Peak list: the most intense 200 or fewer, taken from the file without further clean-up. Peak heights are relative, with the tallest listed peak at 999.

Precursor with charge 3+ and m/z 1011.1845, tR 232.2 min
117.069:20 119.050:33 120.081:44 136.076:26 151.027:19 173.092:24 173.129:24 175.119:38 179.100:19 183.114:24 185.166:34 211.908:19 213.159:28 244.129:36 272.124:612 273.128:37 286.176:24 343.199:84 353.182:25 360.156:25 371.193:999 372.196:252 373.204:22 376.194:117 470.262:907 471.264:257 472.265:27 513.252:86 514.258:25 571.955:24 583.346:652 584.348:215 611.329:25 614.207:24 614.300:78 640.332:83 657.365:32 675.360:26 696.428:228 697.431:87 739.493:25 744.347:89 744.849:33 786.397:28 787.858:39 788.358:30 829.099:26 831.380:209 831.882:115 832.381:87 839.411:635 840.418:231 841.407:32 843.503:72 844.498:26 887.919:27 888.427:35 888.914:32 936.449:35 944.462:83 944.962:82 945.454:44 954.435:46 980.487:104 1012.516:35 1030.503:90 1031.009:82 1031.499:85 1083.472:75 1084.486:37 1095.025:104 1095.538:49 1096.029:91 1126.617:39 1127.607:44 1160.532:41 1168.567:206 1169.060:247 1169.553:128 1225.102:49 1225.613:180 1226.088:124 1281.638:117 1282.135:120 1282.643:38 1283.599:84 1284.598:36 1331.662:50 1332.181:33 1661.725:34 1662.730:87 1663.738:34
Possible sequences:
1) (carb)-DLVVLLFETALLSSGFSLEDPQTHSNR	99%
Precursor error: +0.6 ppm
Share of listed intensity explained: 83%
Protein: Heat shock protein HSP 90-beta (HSP90AB1, P08238)
Position in protein: 653-679
Protein's organism: Homo sapiens
Observed mass: 3030.532 Da
Stretches of unproven order: D1-L2, T9-A10, G15-F16, S17-L18, P21-Q22, S25-N26
Fragment matches:
120.08: immonium F
173.09: int(TA)
175.12: y_1
185.17: int(LV-CO)
213.16: int(LV)
244.13: a_2
272.12: b_2
273.13: b_2 isotope
286.18: int(TAL)
343.20: a_3
353.18: b_3-H2O
371.19: b_3
372.20: b_3 isotope
376.19: y_3
470.26: b_4
471.26: b_4 isotope
472.27: b_4 2nd isotope
513.25: y_4
514.26: y_4 isotope
583.35: b_5
584.35: b_5 isotope
614.30: y_5
696.43: b_6
697.43: b_6 isotope
744.35: y_13^2+
744.85: y_13^2+ isotope
787.86: y_14^2+
788.36: y_14^2+ isotope
831.38: y_15^2+
831.88: y_15^2+ isotope
832.38: y_15^2+ 2nd isotope
839.41: y_7
840.42: y_7 isotope
843.50: b_7
887.92: y_16^2+
888.43: y_16^2+ isotope
944.46: y_17^2+
944.96: y_17^2+ isotope
954.44: y_8
1030.50: y_19^2+
1031.01: y_19^2+ isotope
1083.47: y_9
1095.03: y_20^2+
1126.62: b_10-H2O
1168.57: y_21^2+
1169.06: y_21^2+ isotope
1169.55: y_21^2+ 2nd isotope
1225.10: y_22^2+
1281.64: y_23^2+
1282.14: y_23^2+ isotope
1282.64: y_23^2+ 2nd isotope
1283.60: y_11
1284.60: y_11 isotope

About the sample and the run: The sample was taken from Homo sapiens. The digesting enzyme was trypsin. Fragmentation type: HCD.